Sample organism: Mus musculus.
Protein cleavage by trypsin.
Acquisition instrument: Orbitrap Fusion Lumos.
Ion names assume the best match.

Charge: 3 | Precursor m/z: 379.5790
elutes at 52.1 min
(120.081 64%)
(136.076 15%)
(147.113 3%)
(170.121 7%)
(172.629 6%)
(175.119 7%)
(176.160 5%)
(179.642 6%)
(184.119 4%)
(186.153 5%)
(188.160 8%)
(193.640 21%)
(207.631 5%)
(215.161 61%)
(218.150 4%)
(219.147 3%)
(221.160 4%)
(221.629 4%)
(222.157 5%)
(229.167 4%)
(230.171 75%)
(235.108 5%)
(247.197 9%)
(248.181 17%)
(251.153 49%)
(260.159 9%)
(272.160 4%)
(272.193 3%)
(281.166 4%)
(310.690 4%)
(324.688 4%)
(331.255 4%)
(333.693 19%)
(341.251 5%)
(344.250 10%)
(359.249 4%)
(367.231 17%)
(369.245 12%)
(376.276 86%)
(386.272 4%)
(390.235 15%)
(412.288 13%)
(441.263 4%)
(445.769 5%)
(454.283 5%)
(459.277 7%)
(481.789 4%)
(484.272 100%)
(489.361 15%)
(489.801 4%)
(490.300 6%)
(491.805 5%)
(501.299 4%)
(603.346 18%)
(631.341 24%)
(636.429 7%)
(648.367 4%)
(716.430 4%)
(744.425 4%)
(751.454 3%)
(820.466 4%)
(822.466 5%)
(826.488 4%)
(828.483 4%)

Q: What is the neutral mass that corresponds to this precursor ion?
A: 1135.715 Da = 3 × (m/z − 1.00728).

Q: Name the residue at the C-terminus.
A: Lysine (K)

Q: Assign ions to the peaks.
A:
| m/z | ion |
|---|---|
| 376.276 | y1 |
| 489.361 | y2 |
| 636.429 | y3 |
| 251.153 | b2 |
| 501.299 | b4 |
| 648.367 | b5 |
| 324.688 | b5++ |
| 359.249 | y1-NH3 |
| 120.081 | imm. F |
| 230.171 | tag ion |

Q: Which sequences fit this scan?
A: HLIHFLK[+229.1629]
P(correct): 0.90

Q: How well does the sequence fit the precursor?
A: Error in ppm: +7.3 (calculated m/z 379.5762).

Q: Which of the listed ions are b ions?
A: b2, b4 and b5.

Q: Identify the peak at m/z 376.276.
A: Assignment for m/z 376.276: y1, i.e. the last residue (K), charge 1+.

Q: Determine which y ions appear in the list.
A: y1, y2 and y3.